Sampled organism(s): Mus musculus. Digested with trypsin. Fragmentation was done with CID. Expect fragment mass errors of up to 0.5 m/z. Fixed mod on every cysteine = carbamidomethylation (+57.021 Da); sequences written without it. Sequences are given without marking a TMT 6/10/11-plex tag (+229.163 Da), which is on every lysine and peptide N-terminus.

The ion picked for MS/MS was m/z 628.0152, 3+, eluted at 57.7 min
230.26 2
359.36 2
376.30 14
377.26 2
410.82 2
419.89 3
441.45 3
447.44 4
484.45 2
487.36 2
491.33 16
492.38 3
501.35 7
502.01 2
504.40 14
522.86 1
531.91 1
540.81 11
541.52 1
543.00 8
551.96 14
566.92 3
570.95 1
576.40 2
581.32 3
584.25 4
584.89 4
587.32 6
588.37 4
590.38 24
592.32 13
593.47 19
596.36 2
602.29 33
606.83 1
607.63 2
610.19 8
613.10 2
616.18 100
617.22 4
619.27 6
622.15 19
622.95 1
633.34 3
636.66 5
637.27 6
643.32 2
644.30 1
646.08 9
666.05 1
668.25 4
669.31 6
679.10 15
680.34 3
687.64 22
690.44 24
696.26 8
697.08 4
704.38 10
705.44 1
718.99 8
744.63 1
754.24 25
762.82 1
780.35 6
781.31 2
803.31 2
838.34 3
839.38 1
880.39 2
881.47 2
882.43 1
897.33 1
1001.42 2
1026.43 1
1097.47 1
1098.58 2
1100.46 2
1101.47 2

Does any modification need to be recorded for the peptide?
No reportable modification.

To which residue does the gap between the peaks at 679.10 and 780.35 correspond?
It works out to 101.25, which fits threonine (T) (residue mass 101.05).

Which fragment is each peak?
376.30 y1, 491.33 y2, 592.32 y3, 679.10 y4, 780.35 y5, 881.47 y6, 441.45 y6^2+, 838.34 b6, 419.89 b6^2+, 501.35 b7^2+, 551.96 b8^2+, 602.29 b9^2+, 646.08 b10^2+, 696.26 b11^2+, 754.24 b12^2+, 593.47 b9-H2O^2+, 687.64 b11-H2O^2+, 622.15 p-H2O^3+, 377.26 y1 M+1, 492.38 y2 M+1, 781.31 y5 M+1, 839.38 b6 M+1, 882.43 y6 M+1

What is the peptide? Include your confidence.
HSLGTLYTTSTDK - confident